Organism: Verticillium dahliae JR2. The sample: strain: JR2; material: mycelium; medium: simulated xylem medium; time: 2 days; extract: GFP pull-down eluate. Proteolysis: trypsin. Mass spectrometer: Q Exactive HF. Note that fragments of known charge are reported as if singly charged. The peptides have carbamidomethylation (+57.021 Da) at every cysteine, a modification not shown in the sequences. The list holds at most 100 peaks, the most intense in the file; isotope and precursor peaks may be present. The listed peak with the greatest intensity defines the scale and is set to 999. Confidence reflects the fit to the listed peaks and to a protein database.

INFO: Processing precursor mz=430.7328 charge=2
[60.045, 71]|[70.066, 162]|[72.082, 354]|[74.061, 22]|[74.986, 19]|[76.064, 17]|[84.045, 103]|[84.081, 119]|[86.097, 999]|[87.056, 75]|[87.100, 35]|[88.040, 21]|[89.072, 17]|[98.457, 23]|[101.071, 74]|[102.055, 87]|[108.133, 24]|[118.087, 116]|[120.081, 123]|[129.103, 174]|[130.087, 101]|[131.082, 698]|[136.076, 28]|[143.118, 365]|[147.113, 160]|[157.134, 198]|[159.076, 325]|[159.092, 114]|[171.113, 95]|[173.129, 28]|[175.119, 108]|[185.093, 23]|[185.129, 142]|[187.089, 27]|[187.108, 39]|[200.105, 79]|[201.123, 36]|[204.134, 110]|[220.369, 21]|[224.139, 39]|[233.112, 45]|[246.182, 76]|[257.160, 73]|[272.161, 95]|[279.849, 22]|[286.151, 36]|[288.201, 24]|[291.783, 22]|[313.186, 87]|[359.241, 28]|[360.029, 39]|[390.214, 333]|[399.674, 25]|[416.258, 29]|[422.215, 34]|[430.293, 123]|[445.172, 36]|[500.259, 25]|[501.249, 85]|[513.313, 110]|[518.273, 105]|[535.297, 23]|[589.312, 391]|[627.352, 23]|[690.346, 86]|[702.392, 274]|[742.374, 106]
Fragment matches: 60.045 -> a_1+, 84.045 -> imm Q-NH3, 84.081 -> imm K-NH3, 86.097 -> imm L/I, 87.100 -> imm L/I isotope, 101.071 -> imm Q, 129.103 -> y_1-H2O+, 130.087 -> y_1-NH3+, 131.082 -> a_2+, 147.113 -> y_1+, 157.134 -> int(AL-CO), 159.076 -> b_2+, 159.092 -> imm W, 185.129 -> int(AL), 187.108 -> y_2-NH3+, 200.105 -> int(AQ), 204.134 -> y_2+, 272.161 -> b_3+, 313.186 -> int(LAQ), 390.214 -> y_3+, 500.259 -> y_4-H2O+, 501.249 -> y_4-NH3+, 518.273 -> y_4+, 589.312 -> y_5+, 702.392 -> y_6+
Peptide call: SALAQWGK (0.99)
Modified residues: none | Molecular formula: C39H61N11O11 | Precursor error: -4.8 ppm | Explained intensity: 64% | Bond coverage: 6 of 7 | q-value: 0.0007 | Neutral mass: 859.451 Da | Residues the ladder does not order: S1-A2